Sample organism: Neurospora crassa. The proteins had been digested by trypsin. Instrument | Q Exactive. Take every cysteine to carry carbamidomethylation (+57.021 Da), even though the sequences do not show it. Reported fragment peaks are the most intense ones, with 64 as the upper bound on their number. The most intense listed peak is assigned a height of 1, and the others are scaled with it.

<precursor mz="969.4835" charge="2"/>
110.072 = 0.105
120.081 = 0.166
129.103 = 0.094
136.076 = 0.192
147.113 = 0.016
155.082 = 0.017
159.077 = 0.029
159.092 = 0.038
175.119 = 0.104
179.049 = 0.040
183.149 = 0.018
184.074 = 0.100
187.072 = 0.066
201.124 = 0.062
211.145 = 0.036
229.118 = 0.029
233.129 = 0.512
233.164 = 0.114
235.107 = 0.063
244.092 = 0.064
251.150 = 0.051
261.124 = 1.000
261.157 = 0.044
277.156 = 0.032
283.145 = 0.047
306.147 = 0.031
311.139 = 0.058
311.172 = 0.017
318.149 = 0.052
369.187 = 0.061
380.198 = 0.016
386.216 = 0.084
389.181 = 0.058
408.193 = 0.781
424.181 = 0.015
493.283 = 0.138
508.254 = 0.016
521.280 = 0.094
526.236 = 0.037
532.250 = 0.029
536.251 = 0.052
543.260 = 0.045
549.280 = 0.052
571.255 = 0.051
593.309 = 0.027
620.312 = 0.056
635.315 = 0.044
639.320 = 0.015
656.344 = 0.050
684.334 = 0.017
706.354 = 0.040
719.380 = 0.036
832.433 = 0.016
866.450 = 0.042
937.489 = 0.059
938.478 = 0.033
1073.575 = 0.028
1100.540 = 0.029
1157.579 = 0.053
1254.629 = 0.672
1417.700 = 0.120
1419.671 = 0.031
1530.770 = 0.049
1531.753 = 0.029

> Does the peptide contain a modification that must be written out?
No modification to report.

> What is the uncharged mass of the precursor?
Using (m/z − 1.00728) × 2, the mass is 1936.952 Da.

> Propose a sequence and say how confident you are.
- PYFIYPGYAFVAYPNR, 99%

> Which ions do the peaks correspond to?
y1 +R (175.119); y3 +PN (386.216); y4 +Y (549.280); y5 +A (620.312); y6 +V (719.380); y7 +F (866.450); y8 +A (937.489); y9 +Y (1100.540); y10 +G (1157.579); y11 +P (1254.629); y12 +Y (1417.700); y13 +I (1530.770); b2 +PY (261.124); b3 +F (408.193); b4 +I (521.280); b5 +Y (684.334); y3-NH3 (369.187); y4-NH3 (532.250); a2 (233.129); a3 (380.198); a4 (493.283); a5 (656.344); PG internal (155.082); YA internal (235.107); IY internal (277.156); YF-CO internal (283.145); YF internal (311.139); PGYA internal (389.181); PGYAF internal (536.251); PGYAFV internal (635.315); F immonium (120.081); Y immonium (136.076)

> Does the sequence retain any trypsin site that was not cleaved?
No site was missed.